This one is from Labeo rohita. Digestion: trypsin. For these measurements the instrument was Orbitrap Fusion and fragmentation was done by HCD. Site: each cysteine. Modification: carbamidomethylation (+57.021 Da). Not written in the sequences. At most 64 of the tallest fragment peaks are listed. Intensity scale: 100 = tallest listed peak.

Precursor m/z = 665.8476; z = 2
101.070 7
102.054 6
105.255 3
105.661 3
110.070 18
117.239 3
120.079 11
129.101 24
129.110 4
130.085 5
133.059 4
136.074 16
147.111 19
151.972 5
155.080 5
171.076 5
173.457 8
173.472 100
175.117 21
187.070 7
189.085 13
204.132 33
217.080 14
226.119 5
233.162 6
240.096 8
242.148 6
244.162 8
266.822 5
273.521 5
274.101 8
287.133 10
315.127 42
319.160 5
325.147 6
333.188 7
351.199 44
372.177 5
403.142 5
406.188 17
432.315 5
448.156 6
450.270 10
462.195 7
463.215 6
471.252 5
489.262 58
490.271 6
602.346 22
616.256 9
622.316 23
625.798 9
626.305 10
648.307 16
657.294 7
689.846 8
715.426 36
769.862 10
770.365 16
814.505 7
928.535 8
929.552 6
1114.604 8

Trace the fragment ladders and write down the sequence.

Taking the precursor at m/z 665.8476 with its charge of 2+, we get a neutral mass of 1329.681 Da.

The y series goes from the C-terminus, and its starting value is water plus a proton (19.018):
y1 147.111: +128.093 = K
y2 204.132: +57.021 = G
y? 489.262: +285.130 = a gap consistent with E + R, or V + W
y? 602.346: +113.084 = L/I
y? 715.426: +113.080 = L/I
y? 814.505: +99.079 = V
y? 928.535: +114.030 = N
y? 1114.604: +186.069 = a gap consistent with W, or A + D, or E + G
Delta mass, final y ion to intact peptide (MH+): 216.08 = a gap consistent with D + T, or E + S

The b ladder begins at 1.007 (a proton) and is read from the N-terminus:
b2 217.080: +216.073 = a gap consistent with D + T, or E + S
b3 274.101: +57.021 = G
b4 403.142: +129.041 = E
b6 616.256: +213.114 = a gap consistent with G + R, or N + V

Reading, N- to C-terminus: [gap 216.073]GENVLL[gap 285.130]GK (unresolved stretches are given as masses). Any L could be I.

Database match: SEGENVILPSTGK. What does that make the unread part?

- SE: calculated 216.075, observed 216.073
- PST: calculated 285.132, observed 285.130
The whole peptide comes to 1329.678 Da, against 1329.681 measured.

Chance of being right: 0.99
Marked peaks: immonium E 102.054 | y1-H2O+ 129.101 | y1-NH3+ 130.085 | y1+ 147.111 | a2+ 189.085 | y2+ 204.132 | b2+ 217.080 | b3+ 274.101 | b4+ 403.142 | y5-H2O+ 471.252 | y5+ 489.262 | y6+ 602.346 | b6+ 616.256 | y12++ 622.316 | y7+ 715.426 | y8+ 814.505 | y9+ 928.535 | y11+ 1114.604